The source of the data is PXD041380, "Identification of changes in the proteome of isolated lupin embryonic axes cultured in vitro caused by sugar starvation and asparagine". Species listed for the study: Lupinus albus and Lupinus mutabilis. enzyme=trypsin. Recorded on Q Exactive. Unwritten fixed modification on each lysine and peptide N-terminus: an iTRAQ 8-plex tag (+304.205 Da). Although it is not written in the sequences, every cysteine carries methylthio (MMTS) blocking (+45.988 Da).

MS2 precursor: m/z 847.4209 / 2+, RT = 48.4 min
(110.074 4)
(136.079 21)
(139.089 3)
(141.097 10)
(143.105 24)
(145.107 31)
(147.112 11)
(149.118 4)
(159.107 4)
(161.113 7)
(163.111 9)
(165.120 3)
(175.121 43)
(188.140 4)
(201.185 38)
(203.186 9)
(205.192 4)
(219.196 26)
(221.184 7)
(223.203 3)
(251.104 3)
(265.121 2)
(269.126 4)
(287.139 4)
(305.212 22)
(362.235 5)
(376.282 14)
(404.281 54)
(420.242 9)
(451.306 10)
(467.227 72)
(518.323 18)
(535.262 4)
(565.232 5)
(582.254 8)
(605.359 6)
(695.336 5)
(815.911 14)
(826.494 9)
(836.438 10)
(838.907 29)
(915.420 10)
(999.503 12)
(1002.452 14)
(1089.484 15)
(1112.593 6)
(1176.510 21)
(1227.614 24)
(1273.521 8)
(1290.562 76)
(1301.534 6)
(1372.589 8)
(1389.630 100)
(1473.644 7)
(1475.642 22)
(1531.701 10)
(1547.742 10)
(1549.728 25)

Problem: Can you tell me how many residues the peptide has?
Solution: The peptide has 12 residues.

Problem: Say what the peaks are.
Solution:
| m/z | ion |
|---|---|
| 175.121 | y1 |
| 467.227 | y3 |
| 582.254 | y4 |
| 695.336 | y5 |
| 915.420 | y7 |
| 1002.452 | y8 |
| 1089.484 | y9 |
| 1176.510 | y10 |
| 1290.562 | y11 |
| 404.281 | b1 |
| 518.323 | b2 |
| 605.359 | b3 |
| 836.438 | b6 |
| 999.503 | b7 |
| 1112.593 | b8 |
| 1227.614 | b9 |
| 287.139 | y2-NH3 |
| 565.232 | y4-NH3 |
| 1273.521 | y11-NH3 |
| 376.282 | a1 |
| 838.907 | prec-NH3++ |
| 305.212 | cleaved tag |

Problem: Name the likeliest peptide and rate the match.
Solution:
1. VNSSSGYIDYER | firm, 99%

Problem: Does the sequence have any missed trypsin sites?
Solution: It has none.